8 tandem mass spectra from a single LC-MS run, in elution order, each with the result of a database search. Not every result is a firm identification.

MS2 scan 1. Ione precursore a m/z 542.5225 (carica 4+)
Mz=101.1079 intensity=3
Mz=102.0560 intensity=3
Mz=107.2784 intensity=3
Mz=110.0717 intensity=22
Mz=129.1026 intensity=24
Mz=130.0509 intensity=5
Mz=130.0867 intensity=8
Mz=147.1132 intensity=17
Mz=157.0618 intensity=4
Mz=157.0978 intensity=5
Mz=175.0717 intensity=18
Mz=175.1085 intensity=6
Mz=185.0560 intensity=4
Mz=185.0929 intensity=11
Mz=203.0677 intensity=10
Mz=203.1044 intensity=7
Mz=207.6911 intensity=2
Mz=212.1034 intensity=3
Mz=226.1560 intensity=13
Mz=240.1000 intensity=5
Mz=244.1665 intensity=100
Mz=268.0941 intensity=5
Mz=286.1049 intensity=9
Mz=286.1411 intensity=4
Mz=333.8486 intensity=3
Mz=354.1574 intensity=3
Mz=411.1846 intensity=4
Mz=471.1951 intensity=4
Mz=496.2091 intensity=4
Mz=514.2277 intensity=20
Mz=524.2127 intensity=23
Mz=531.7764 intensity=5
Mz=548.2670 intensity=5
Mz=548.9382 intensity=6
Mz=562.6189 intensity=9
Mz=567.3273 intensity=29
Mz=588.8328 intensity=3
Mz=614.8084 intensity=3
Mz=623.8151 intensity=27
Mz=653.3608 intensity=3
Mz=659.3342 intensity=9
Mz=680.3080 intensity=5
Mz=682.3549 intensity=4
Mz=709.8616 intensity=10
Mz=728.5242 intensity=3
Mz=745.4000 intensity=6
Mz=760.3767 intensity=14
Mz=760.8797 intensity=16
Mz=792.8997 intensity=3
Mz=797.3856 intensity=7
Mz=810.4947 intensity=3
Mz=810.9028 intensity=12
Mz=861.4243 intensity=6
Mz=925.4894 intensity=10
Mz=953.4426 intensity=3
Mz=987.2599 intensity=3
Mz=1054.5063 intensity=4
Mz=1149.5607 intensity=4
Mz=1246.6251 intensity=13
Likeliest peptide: unassigned

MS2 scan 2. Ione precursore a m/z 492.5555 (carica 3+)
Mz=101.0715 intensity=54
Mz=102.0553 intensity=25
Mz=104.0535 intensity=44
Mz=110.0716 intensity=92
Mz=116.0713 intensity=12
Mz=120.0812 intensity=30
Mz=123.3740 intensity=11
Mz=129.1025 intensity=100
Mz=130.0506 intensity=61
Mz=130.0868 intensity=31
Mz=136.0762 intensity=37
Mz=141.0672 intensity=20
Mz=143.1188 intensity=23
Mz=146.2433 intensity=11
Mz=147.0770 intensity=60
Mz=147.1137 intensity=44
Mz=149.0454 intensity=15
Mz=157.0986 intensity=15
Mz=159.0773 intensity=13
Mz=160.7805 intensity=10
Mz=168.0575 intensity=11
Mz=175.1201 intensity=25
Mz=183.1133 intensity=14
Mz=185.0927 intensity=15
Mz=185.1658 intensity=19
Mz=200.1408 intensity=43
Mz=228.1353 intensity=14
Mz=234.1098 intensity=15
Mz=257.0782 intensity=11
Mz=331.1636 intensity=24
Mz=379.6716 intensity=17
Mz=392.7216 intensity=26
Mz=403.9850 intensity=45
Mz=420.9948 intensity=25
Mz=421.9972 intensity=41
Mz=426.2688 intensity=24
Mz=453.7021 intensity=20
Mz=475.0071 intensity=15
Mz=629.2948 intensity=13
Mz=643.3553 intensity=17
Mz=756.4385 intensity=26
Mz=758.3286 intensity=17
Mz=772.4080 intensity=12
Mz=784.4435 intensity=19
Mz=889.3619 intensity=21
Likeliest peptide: KHVMM(ox)DMQQPSQ [45%]; or KHVM(ox)MDMQQPSQ [40%]
The peaks do not settle the modification site.
Matched peaks under the best match: 147.0770 [y1 +Q]; 234.1098 [y2 +S]; 331.1636 [y3 +P]; 758.3286 [b6]; 379.6716 [b6^2]; 130.0506 [y1-17]; 101.0715 [imm Q]; 104.0535 [imm M]; 110.0716 [imm H]

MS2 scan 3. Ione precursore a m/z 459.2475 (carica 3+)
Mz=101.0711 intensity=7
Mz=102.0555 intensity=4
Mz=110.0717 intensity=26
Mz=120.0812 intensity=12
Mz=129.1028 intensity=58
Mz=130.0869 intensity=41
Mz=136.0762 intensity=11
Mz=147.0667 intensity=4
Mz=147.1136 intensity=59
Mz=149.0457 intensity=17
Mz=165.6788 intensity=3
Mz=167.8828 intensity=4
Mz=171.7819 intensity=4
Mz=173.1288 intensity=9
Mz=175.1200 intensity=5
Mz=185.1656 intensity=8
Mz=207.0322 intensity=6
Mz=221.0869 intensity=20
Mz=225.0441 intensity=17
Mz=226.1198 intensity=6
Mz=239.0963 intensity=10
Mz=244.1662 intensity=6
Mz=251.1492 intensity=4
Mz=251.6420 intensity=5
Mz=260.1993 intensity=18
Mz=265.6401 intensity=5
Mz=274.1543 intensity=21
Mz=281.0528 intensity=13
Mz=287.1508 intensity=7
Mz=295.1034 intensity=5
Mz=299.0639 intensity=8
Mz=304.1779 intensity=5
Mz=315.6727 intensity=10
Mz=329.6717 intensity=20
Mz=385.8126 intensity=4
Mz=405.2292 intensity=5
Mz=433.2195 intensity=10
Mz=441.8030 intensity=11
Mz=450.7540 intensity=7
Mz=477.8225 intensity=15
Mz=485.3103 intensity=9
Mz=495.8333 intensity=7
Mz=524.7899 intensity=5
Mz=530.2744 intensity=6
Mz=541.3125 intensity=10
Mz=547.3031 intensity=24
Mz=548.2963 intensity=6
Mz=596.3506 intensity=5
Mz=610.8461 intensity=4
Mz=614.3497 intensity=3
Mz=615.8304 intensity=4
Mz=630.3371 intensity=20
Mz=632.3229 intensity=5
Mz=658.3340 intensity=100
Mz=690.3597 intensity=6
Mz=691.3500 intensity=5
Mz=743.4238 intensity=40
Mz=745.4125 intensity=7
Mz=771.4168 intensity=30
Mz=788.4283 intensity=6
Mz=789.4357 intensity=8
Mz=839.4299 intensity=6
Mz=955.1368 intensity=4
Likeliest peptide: TGKWGQLVEETK [50%]
Matched peaks: 147.1136 [y1 +K]; 530.2744 [b5]; 265.6401 [b5^2]; 658.3340 [b6 +Q]; 329.6717 [b6^2]; 771.4168 [b7 +L]; 129.1028 [y1-18]; 130.0869 [y1-17]; 630.3371 [a6]; 743.4238 [a7]; 101.0711 [imm Q]; 102.0555 [imm E]

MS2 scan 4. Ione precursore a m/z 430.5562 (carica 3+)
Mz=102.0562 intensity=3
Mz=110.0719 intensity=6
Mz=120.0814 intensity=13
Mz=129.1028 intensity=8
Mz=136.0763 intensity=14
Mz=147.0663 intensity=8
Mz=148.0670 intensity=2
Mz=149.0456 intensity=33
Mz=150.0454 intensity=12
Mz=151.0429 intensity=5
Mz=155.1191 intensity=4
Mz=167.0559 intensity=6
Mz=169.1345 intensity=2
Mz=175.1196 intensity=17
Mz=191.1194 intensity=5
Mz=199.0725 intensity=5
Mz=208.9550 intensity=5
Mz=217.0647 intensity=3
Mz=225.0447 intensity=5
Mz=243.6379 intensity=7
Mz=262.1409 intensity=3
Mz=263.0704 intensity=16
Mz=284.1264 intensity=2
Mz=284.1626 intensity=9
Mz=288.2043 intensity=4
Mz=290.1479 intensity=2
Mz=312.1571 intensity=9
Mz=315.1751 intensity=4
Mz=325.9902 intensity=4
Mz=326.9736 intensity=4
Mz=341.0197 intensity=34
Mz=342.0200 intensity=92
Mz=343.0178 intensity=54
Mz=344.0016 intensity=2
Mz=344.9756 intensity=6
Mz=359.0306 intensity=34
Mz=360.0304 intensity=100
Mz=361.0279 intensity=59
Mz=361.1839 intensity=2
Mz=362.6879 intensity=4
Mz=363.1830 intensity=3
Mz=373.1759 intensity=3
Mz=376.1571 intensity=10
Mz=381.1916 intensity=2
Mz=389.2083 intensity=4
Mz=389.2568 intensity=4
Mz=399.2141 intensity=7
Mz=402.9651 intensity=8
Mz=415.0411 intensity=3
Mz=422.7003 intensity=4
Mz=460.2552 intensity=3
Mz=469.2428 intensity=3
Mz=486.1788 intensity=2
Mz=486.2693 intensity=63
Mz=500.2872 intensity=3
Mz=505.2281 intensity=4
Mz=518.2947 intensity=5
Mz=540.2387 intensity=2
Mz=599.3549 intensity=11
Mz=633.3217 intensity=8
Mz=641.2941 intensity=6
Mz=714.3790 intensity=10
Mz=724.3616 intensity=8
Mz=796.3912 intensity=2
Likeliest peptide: DKHLYDETIR [90%]
Matched peaks: 175.1196 [y1 +R]; 288.2043 [y2 +I]; 389.2568 [y3 +T]; 518.2947 [y4 +E]; 633.3217 [y5 +D]; 796.3912 [y6 +Y]; 381.1916 [b3 +DKH]; 500.2872 [y4-18]; 363.1830 [b3-18]; 102.0562 [imm E]; 110.0719 [imm H]; 136.0763 [imm Y]
Likely also present: M(ox)DLPVDR (2+, m/z 431.21): 263.0704 [b2]; 290.1479 [y2]; 376.1571 [b3]; 486.2693 [y4]; 599.3549 [y5]; 714.3790 [y6]

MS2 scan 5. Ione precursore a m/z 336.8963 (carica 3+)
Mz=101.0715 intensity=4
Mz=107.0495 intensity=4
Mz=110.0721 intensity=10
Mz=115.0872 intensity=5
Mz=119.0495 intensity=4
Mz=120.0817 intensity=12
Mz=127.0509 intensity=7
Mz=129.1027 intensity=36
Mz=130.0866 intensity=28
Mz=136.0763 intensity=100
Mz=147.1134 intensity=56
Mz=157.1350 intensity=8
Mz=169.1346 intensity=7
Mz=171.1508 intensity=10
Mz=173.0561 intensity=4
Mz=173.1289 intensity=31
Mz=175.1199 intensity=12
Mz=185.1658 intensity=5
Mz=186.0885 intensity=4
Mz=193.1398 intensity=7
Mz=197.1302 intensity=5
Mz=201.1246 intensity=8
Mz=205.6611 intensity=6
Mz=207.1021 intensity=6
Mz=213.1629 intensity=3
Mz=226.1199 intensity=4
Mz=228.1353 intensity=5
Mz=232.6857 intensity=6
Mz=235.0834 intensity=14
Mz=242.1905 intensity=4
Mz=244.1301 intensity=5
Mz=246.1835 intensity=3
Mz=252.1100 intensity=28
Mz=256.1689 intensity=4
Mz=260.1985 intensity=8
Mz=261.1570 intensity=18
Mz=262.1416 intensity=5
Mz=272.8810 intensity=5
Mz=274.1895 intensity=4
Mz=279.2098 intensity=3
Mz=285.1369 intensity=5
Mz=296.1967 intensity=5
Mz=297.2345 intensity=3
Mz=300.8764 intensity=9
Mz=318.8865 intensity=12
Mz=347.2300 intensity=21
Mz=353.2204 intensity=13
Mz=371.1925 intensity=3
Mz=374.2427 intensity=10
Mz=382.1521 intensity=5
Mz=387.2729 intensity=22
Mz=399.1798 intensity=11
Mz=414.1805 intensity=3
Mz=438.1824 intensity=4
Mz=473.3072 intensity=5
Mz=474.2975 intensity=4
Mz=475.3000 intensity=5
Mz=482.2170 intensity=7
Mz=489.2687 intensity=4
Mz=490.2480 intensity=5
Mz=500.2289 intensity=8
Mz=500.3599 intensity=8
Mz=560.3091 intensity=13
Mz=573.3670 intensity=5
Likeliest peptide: unknown

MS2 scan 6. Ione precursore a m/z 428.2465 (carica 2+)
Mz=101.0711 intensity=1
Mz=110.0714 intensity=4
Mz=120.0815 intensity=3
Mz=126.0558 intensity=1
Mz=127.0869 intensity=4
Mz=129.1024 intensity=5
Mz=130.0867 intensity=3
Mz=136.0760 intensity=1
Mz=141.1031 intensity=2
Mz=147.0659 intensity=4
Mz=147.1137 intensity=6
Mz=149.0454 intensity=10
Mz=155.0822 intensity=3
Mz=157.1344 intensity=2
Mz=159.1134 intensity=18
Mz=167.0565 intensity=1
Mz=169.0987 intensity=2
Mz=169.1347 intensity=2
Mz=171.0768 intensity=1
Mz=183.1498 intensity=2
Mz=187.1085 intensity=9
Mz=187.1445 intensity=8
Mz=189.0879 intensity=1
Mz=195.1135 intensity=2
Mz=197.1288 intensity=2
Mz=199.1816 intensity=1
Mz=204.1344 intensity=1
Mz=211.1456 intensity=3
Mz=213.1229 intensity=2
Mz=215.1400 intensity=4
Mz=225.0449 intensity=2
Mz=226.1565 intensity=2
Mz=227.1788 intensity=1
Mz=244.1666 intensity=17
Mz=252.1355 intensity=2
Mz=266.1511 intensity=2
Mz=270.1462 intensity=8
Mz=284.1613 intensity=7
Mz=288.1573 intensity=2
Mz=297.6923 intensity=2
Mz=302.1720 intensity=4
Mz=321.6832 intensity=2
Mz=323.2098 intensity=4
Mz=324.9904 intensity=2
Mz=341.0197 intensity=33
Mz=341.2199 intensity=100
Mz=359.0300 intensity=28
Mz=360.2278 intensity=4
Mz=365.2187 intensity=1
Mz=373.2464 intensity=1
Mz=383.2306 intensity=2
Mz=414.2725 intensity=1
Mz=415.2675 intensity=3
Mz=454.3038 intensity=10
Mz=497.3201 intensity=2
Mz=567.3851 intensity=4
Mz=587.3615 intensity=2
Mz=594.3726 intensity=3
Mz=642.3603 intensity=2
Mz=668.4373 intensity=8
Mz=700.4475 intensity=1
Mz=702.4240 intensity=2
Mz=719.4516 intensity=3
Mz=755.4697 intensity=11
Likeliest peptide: no peptide assigned

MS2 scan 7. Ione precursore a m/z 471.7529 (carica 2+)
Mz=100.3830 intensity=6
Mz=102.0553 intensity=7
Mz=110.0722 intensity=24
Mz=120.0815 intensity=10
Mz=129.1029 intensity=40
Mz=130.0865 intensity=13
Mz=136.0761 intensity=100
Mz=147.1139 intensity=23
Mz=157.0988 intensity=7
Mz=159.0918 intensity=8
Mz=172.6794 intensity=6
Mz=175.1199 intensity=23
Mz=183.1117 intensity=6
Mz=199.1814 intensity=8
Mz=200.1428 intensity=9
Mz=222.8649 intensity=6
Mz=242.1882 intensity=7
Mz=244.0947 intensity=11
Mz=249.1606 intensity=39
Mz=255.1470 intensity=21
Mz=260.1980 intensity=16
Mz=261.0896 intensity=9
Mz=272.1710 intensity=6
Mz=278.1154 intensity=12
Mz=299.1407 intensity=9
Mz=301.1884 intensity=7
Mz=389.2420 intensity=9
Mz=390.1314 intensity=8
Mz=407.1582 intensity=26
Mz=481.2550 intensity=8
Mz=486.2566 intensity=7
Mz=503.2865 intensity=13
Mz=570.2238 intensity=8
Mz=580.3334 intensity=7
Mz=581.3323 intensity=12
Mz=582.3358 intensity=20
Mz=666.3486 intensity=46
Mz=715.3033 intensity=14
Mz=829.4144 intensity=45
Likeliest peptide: IYYNELK [99%]
Matched peaks: 147.1139 [y1 +K]; 260.1980 [y2 +L]; 389.2420 [y3 +E]; 503.2865 [y4 +N]; 666.3486 [y5 +Y]; 829.4144 [y6 +Y]; 129.1029 [y1-18]; 130.0865 [y1-17]; 242.1882 [y2-18]; 486.2566 [y4-17]; 249.1606 [a2]; 244.0947 [int. NE]; 278.1154 [int. YN]; 407.1582 [int. YNE]; 570.2238 [int. YYNE]; 102.0553 [imm E]; 136.0761 [imm Y]

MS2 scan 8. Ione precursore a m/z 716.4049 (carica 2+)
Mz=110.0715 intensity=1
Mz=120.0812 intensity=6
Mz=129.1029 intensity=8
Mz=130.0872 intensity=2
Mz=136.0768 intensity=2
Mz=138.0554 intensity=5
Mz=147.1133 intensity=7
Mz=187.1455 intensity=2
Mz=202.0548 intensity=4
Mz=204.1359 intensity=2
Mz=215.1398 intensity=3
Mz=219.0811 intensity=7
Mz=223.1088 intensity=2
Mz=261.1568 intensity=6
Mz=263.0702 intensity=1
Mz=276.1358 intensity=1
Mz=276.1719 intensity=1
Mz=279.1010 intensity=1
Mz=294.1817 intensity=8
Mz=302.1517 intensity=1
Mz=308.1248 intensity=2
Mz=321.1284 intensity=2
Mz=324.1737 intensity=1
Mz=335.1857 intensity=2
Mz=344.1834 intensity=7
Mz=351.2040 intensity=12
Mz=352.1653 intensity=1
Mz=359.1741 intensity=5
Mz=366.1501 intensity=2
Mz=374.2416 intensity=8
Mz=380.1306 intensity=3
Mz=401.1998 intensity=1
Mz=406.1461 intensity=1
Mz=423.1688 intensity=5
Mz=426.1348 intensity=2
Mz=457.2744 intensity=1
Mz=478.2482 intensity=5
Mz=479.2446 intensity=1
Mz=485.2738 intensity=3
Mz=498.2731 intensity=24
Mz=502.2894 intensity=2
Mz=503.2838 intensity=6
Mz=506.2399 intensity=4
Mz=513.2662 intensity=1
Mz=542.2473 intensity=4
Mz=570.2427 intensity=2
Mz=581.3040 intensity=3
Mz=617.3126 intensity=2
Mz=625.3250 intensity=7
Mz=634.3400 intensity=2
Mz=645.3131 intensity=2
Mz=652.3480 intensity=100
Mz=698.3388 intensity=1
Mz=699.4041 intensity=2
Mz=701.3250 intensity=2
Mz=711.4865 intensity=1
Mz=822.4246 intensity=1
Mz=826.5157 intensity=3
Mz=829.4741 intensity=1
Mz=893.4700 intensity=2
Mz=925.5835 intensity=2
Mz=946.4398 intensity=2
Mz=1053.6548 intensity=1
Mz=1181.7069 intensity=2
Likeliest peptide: SYGAQVDVVRPLK [90%]
Matched peaks: 147.1133 [y1 +K]; 711.4865 [y6]; 826.5157 [y7 +D]; 925.5835 [y8 +V]; 1053.6548 [y9 +Q]; 1181.7069 [y11 +GA]; 308.1248 [b3 +SYG]; 129.1029 [y1-18]; 130.0872 [y1-17]; 634.3400 [b12-18^2]; 223.1088 [a2]; 136.0768 [imm Y]

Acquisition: Species sampled: Saccharomyces cerevisiae. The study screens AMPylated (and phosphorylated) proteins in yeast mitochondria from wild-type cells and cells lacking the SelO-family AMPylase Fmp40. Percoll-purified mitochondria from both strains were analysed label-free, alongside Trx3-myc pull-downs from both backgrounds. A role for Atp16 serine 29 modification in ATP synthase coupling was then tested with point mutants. enzyme=trypsin. Precursor fragmentation: HCD.